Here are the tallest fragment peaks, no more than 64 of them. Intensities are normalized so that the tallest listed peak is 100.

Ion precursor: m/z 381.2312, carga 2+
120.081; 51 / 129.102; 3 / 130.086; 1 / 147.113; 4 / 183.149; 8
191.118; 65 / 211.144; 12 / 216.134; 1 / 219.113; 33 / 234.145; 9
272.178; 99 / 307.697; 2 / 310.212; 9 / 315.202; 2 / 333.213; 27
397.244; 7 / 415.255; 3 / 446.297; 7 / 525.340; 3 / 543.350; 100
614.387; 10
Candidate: FAPIVSK (99%)
Modifications: none
Molecular formula: C37H60N8O9
Precursor mass error: -0.6 ppm
Intensity explained: 99%
Bonds covered: 6 of 6
Neutral mass: 760.448 Da
Stretches of unproven order: none
Matched peaks: y1+ = 147.11; y2+ = 234.15; y3+ = 333.21; y4+ = 446.30; y5+ = 543.35; y5++ = 272.18; y6+ = 614.39; y6++ = 307.70; b2+ = 219.11; y1-H2O+ = 129.10; y1-NH3+ = 130.09; y2-H2O+ = 216.13; y3-H2O+ = 315.20; y5-H2O+ = 525.34; a2+ = 191.12; int PI-CO = 183.15; int PI = 211.14; int PIV = 310.21; int PIVS = 397.24; imm. F = 120.08

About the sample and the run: Conditions of this sample: run type: standard. Fragmentation method: HCD. Source: synthetic peptides.